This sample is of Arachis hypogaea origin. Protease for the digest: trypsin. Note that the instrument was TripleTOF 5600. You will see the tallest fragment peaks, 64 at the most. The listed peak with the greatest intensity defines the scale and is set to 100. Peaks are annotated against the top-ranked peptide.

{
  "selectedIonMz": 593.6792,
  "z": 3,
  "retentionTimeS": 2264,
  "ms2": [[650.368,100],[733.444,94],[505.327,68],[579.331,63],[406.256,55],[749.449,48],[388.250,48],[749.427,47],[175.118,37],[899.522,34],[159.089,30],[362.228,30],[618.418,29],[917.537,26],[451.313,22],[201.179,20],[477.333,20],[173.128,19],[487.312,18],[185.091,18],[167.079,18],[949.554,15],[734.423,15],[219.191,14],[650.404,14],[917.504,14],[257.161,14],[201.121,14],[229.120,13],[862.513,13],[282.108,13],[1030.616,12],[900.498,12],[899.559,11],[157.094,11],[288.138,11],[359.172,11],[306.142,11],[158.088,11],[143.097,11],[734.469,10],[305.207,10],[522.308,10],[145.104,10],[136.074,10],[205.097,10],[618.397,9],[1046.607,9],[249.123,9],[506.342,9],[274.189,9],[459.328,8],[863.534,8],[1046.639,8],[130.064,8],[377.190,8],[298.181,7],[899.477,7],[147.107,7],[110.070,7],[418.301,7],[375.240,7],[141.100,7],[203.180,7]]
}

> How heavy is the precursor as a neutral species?
The value is 1778.016 Da, the product of (m/z − 1.00728) and 3.

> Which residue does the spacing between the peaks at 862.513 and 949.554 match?
Delta = 87.041; match: serine (S) (residue mass 87.032).

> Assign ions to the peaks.
mz,ion
175.12,y1 +R
274.19,y2 +V
375.24,y3 +T
522.31,y4 +F
579.33,y5 +G
650.37,y6 +A
749.43,y7 +V
862.51,y8 +L
949.55,y9 +S
1046.61,y10 +P
406.26,b1 +(+304.21)-T
505.33,b2 +V
618.42,b3 +I
733.44,b4 +D
917.54,b6 +PS
1030.62,b7 +L
257.16,y2-NH3
487.31,b2-H2O
899.52,b6-H2O
477.33,a2
205.10,int GF
229.12,int ID
249.12,int FT
298.18,int PSL

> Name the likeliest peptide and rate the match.
(+304.21)-TVIDPSLVAGFTVR
Est. probability: 99%
Also possible: none

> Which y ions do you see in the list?
y1, y2, y3, y4, y5, y6, y7, y8, y9 and y10.

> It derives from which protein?
ATP synthase delta chain (Ahy_B01g054294, A0A445ATN6), residues 200 to 213 (other genes whose proteins hold it: 1).

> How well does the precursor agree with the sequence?
Using the theoretical m/z of 593.6821, one obtains an error of -4.9 ppm.

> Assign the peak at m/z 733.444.
m/z 733.444 is assigned as b4, that is, the first 4 residues (TVID), charge 1+.